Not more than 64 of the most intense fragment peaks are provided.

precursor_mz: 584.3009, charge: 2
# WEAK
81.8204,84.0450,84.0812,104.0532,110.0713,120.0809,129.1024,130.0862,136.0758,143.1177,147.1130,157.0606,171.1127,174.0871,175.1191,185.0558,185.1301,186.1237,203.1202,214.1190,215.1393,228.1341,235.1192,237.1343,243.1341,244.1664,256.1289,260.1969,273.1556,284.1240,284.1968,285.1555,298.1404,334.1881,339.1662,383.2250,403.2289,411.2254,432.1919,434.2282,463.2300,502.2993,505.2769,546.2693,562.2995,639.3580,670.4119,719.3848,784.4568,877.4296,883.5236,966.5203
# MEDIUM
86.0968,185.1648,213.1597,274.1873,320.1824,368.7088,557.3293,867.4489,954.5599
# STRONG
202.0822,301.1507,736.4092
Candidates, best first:
1) SNVMPHVEVR	very high, 99%
Elemental formula: C49H82N16O15S; Intensity explained: 66%; Precursor neutral mass: 1166.587 Da; Termini: one end was not made by the enzyme; Order taken from the database: S1-N2
Fragment ions: imm. E-H2O (84.05); imm. M (104.05); imm. H (110.07); a2 (174.09); y1 (175.12); b2-NH3 (185.06); int(NV-CO) (186.12); b2 (202.08); int(NV) (214.12); int(PH) (235.12); int(HV) (237.13); a3 (273.16); y2 (274.19); b3-NH3 (284.12); b3 (301.15); y5 2+ (320.18); int(PHV) (334.19); y6 2+ (368.71); y3 (403.23); b4 (432.19); y7 2+ (434.23); int(PHVE) (463.23); y4 (502.30); int(PHVEV) (562.30); y5 (639.36); y6-NH3 (719.38); y6 (736.41); y7 (867.45); y8 (966.52)

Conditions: Taxon: Maribacter sp. MAR_2009_72. Recorded for this sample: strain: MAR_2009_72 (DSM 29384); material: cells; medium: HaHa_100V with 0.3 g/L casamino acids; treatment: galactose; dose: 2 g/L; time: harvest at OD600 0.25. Digested with trypsin. Tandem mass spectra were obtained on Q Exactive HF by means of HCD fragmentation.